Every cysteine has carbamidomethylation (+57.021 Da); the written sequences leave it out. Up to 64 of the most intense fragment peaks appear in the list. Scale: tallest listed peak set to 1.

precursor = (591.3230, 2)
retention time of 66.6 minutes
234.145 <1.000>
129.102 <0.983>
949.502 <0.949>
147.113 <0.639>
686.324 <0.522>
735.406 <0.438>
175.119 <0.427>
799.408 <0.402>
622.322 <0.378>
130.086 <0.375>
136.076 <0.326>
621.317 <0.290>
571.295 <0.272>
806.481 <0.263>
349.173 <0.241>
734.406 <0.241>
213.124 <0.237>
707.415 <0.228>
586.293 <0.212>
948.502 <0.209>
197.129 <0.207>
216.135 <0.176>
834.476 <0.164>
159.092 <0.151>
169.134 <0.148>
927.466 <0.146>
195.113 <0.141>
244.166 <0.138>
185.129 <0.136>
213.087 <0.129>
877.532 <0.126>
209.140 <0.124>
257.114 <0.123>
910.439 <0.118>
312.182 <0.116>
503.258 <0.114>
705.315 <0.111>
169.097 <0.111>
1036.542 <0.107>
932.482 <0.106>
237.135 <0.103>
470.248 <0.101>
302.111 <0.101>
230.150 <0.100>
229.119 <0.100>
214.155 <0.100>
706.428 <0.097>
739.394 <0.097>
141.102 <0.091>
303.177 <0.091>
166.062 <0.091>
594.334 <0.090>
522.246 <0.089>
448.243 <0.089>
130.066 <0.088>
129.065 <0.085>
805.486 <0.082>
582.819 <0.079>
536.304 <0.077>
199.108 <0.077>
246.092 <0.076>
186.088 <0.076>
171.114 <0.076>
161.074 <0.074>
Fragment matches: 234.145: y2; 129.102: y1-H2O; 147.113: y1; 130.086: y1-NH3; 621.317: b5; 349.173: y3; 734.406: b6; 948.502: b8; 216.135: y2-H2O; 522.246: b4; 448.243: y4
Proposed peptides:
1. RFSMVIVDSK [high]
Theoretical neutral mass: 1180.6274 Da
Error: +3.4 ppm
Share of listed intensity explained: 32%
Neutral mass: 1180.631 Da

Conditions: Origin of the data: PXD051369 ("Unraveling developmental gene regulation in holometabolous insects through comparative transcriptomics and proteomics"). Sample: Bombyx mori. The sample: material: whole animal; time: egg, freshly laid (white); stage: egg. Protein digestion was performed with trypsin. Instrument: Orbitrap Exploris 480; fragmentation: HCD.